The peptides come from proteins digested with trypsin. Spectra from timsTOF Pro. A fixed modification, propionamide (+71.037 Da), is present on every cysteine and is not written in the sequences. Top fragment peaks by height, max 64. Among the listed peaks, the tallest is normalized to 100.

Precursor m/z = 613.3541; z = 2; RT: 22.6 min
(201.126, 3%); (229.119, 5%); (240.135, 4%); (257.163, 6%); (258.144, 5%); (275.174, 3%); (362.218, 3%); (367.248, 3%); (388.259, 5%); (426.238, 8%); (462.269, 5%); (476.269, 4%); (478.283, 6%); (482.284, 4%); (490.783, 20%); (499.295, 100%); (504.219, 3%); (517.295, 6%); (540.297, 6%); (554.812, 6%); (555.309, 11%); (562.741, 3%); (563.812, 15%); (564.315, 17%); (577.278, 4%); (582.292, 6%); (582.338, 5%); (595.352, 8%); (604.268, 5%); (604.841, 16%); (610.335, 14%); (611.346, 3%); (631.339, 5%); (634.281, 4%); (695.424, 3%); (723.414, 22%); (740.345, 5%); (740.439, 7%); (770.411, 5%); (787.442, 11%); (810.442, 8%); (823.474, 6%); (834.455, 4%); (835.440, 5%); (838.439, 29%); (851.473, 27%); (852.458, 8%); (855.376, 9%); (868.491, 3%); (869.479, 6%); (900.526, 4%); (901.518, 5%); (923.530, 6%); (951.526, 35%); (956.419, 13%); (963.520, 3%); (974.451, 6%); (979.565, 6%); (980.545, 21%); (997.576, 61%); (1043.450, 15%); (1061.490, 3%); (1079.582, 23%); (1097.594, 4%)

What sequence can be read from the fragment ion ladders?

The precursor at m/z 613.3541, charge 2+, has a neutral mass of 1224.694 Da.

y ions, from the C-terminus, starting at water plus a proton (19.018):
y2 275.174: +256.156 = a gap (could be K + Q, in either order)
y3 388.259: +113.085 = L/I
y4 517.295: +129.036 = E
y5 631.339: +114.044 = N
y6 787.442: +156.103 = R
y7 900.526: +113.084 = L/I
y8 997.576: +97.050 = P
End of the y ladder to MH+: 228.12 = a gap (could be D + L/I, or E + V, in either order)

Starting from a proton (1.007), the b series reads from the N-terminus:
b2 229.119: +228.112 = a gap (could be D + L/I, or E + V, or M + P, in either order)
b(n) 595.352: +366.233 = unidentified residues
b(n) 838.439: +243.087 = a gap (could be D + Q, or E + N, or G + W, in either order)
b(n) 951.526: +113.087 = L/I
b(n) 1079.582: +128.056 = Q
Taking water and the last b ion from MH+ leaves 128.11 = K

What the steps support is [228.112 Da]PLRNELQK; they leave the rest open. L is written for L/I.

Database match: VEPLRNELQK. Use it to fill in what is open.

The gap of 228.112 is VE, calculated 228.111.
The peptide's calculated mass is 1224.683 Da.

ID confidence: high
Peak labels: 499.295 = y8^2; 997.576 = y8; 951.526 = b8; 838.439 = b7; 1079.582 = b9; 723.414 = int. PLRNEL; 980.545 = y8-NH3; 490.783 = y8-NH3^2; 564.315 = y9^2 iso1; 604.841 = prec-NH3^2; 563.812 = y9^2; 610.335 = int. PLRNE; 555.309 = y9-NH3^2; 787.442 = y6; 595.352 = b5; 810.442 = a7; 517.295 = y4; 540.297 = b9^2; 554.812 = y9-H2O^2; 257.163 = y2-H2O; 923.530 = a8; 979.565 = y8-H2O; 258.144 = y2-NH3; 388.259 = y3; 631.339 = y5; 770.411 = y6-NH3; 229.119 = b2; 900.526 = y7; 476.269 = b8^2; 201.126 = a2; 367.248 = int. PLR; 275.174 = y2